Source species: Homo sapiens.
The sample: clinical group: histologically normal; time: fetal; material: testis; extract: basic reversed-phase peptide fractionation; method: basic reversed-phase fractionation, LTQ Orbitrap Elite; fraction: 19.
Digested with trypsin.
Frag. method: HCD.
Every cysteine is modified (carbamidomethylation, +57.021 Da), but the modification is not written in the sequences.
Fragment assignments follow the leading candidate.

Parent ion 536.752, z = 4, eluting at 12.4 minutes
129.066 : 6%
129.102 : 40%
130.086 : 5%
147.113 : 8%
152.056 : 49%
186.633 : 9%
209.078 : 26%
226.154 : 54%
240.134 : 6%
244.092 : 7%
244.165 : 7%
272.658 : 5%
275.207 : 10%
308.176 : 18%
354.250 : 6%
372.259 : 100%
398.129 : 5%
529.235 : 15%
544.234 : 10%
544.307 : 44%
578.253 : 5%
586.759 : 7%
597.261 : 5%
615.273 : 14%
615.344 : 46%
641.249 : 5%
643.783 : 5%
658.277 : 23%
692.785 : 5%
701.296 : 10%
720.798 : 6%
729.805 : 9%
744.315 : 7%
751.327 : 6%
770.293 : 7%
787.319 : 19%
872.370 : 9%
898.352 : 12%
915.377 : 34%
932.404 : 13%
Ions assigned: 147.113 y1 | 275.207 y2 | 372.259 y3 | 186.633 y3++ | 544.307 y5 | 272.658 y5++ | 615.344 y6 | 308.176 y6++ | 529.235 b4 | 658.277 b5 | 787.319 b6 | 915.377 b7 | 586.759 b9++ | 615.273 b10++ | 643.783 b11++ | 701.296 b12++ | 729.805 b13++ | 129.102 y1-H2O | 130.086 y1-NH3 | 354.250 y3-H2O | 641.249 b5-NH3 | 770.293 b6-NH3 | 898.352 b7-NH3 | 578.253 b9-NH3++ | 692.785 b12-NH3++ | 720.798 b13-H2O++ | 129.066 internal GA | 226.154 internal PK | 244.092 internal EGG | 544.234 internal REEE
Match: [Carbamyl]-AREEEEQKEGGDGAAGDPKK [99%]
Modifications: carbamylation on the N-terminus
Elemental formula: C85H138N28O37
Calculated mass: 2142.9778 Da
Bond coverage: 14 of 19
From protein: 28 kDa heat- and acid-stable phosphoprotein (PDAP1, Q13442)
Taxon: Homo sapiens